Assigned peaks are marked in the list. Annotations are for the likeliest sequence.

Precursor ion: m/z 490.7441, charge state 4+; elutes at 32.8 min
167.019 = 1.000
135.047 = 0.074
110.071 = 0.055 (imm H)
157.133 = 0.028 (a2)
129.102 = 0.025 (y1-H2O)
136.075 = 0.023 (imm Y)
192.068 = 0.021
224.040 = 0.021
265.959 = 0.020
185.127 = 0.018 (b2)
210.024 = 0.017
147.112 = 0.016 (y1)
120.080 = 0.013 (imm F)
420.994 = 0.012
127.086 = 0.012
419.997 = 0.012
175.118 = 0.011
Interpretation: LALVHFDAHTDTYANGSK
Chance of being right: 0.60
Other candidates: anything else - 0.40
Neutral mass: 1958.947 Da

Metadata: The enzyme used for digestion was trypsin. MS used: Q Exactive HF.